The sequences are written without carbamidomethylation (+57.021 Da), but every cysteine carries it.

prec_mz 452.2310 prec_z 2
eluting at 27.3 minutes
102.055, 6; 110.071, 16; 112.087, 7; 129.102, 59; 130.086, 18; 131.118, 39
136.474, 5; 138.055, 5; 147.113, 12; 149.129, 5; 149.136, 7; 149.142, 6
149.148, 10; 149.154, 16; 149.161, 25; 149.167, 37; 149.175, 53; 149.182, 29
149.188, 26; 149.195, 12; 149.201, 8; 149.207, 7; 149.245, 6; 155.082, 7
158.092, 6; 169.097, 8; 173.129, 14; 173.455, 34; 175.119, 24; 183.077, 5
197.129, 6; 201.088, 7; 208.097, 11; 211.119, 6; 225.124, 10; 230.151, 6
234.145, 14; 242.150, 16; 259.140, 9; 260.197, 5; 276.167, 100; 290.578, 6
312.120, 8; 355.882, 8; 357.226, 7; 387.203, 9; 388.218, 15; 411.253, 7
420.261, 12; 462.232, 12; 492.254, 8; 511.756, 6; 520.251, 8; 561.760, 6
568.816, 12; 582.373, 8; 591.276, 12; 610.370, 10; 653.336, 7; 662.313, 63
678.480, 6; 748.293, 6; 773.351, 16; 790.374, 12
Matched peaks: y1+ (175.119); y2+ (276.167); y4+ (462.232); y5+ (591.276); y6+ (662.313); y7+ (790.374); b2+ (242.150); y1-NH3+ (158.092); y2-NH3+ (259.140); y7-NH3+ (773.351); b2-NH3+ (225.124); imm E (102.055); imm R-NH3 (112.087)
Ranked matches:
#1 LQAEAN(+0.98)TR (confident, 99%)
Formula: C36H62N12O15; Theoretical neutral mass: 902.4458 Da; Matched intensity: 30%

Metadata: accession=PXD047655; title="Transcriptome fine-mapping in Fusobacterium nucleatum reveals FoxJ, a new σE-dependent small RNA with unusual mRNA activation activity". The sample material stems from Fusobacterium nucleatum subsp. nucleatum ATCC 23726. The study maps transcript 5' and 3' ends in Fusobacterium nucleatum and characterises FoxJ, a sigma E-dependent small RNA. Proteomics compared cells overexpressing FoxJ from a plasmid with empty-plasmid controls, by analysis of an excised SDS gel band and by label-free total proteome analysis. Conditions of this sample: strain: ATCC 23726; material: cells; genome: NZ_CP028109.1. Digestion protease: trypsin. MS/MS on Orbitrap Fusion, fragmentation by HCD.